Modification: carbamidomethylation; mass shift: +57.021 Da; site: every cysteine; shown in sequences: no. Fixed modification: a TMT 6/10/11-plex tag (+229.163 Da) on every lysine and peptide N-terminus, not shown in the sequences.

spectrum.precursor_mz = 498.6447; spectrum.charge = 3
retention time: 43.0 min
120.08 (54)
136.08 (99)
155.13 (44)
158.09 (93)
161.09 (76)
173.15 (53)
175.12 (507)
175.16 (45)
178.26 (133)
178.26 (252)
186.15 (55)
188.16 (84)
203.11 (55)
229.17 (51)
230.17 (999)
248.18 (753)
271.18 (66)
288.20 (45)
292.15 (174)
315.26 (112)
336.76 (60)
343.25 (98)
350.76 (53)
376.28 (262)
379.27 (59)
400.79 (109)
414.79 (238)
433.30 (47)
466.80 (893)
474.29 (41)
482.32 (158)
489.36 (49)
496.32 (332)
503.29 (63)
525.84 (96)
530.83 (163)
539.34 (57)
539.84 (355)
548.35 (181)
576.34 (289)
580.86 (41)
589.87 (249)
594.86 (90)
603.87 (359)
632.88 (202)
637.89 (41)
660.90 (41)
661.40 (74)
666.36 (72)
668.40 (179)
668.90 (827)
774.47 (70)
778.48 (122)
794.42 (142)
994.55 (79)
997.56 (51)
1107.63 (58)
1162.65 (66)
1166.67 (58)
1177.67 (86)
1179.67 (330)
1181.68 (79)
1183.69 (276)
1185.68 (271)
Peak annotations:
ion	m/z
y1	175.12
y2	288.20
y4	503.29
y5	666.36
y7	794.42
y8^2	576.34
b1	343.25
b2^2	350.76
b3^2	379.27
b4^2	414.79
b5^2	496.32
b6^2	539.84
b7^2	603.87
y1-NH3	158.09
y2-NH3	271.18
b6-H2O^2	530.83
b7-H2O^2	594.86
a1	315.26
imm(Y)	136.08
tag ion	230.17
Candidates:
1. LKGAYSQIR: very strong, 99%
Mods: only the fixed ones
Chemical formula: C62[13C]8H118N16[15N]2O17
Matched intensity: 38%
Cleavages seen: 8 of 8
Precursor neutral mass: 1492.912 Da

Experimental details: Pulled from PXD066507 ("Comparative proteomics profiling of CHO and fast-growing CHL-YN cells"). The sample was taken from Cricetulus griseus. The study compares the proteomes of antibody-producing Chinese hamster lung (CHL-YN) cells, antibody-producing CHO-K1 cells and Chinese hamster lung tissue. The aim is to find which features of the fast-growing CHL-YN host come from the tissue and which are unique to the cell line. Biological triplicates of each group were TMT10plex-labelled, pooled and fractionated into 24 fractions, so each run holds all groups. The sample: tmt channels: CHO-K1-IgG cells, CHL-YN-IgG cells, lung tissue (triplicates); fraction: 23. Proteins were digested with trypsin. Fragmentation was carried out by HCD, with Orbitrap Fusion Lumos as the instrument.